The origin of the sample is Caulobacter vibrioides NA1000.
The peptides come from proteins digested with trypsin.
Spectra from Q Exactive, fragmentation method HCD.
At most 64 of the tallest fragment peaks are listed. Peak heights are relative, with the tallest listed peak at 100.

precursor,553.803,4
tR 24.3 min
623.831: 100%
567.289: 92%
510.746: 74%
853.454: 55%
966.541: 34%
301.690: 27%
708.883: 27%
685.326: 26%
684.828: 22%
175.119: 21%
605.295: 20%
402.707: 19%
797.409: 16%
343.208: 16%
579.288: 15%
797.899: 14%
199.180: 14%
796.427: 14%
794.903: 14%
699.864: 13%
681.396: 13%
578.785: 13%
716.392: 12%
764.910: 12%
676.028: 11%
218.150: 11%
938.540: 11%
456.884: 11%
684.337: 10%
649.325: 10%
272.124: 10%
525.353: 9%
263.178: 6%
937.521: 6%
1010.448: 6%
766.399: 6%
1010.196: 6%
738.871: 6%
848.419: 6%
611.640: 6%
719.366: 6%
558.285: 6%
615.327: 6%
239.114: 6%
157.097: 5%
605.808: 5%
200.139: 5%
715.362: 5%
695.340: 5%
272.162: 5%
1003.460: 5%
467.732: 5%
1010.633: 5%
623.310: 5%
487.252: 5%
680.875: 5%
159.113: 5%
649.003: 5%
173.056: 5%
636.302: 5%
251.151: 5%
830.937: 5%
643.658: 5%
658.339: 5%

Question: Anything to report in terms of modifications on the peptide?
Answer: No, nothing to report.

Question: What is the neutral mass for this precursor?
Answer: First m/z − 1.00728, then × 4: 2211.183 Da.

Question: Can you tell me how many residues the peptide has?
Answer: The peptide is 20 residues long.

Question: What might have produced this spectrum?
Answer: SVRPIAGDGLLLSEGETWRR
Confidence in the match: near certain, 99%
Alternatives: none

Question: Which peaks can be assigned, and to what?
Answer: y1 at 175.119; y6^2 at 402.707; y8^2 at 510.746; y9^2 at 567.289; y10^2 at 623.831; y12^2 at 708.883; y13^2 at 766.399; y14^2 at 794.903; y18^3 at 676.028; b3 at 343.208; b7 at 681.396; b8 at 796.427; b9 at 853.454; b10 at 966.541; y8-NH3 at 1003.460; y9-H2O^2 at 558.285; y10-NH3^2 at 615.327; a2 at 159.113; a10 at 938.540; internal-GD at 173.056

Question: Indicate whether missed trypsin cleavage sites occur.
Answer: Missed cleavage count: 1; located after R19.